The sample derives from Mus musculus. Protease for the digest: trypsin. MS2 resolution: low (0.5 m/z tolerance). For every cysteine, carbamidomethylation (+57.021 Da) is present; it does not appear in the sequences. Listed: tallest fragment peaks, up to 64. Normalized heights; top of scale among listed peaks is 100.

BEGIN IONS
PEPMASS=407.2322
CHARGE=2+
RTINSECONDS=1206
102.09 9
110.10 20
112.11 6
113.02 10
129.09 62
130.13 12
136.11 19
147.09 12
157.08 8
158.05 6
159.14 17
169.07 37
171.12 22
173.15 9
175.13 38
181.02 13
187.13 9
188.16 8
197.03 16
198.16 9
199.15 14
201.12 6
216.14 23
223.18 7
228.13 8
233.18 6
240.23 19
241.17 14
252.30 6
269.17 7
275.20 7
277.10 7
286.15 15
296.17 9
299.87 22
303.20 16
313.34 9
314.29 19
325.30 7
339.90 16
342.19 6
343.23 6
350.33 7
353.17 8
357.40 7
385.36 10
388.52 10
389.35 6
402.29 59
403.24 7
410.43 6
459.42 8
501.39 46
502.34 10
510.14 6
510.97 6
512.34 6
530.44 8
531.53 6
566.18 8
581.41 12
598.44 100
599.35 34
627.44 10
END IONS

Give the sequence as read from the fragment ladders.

Since the precursor at m/z 407.2322 has charge 2+, its neutral mass is 812.450 Da.

The y series is read from the C-terminus and starts from water plus a proton (19.018):
y1 175.13: +156.11 = R
y2 303.20: +128.07 = K/Q
y3 402.29: +99.09 = V
y4 501.39: +99.10 = V
y5 598.44: +97.05 = P
MH+ exceeds the last y ion by 215.02, corresponding to a gap that may be K/Q + S, or N + T (this step gives no order)

Reading, N- to C-terminus: {215.02}PVV(K/Q)R (unresolved stretches are given as masses).

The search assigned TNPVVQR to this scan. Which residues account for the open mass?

215.02 = TN (calculated 215.091)
The peptide's calculated mass is 812.450 Da.

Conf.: 99%
Matched peaks:
y1 175.13
b2-NH3 199.15
b2 216.14
y2-NH3 286.15
b3-NH3 296.17
y5++ 299.87
y2 303.20
y3 402.29
y3 isotope 403.24
y4 501.39
y4 isotope 502.34
y5-NH3 581.41
y5 598.44
y5 isotope 599.35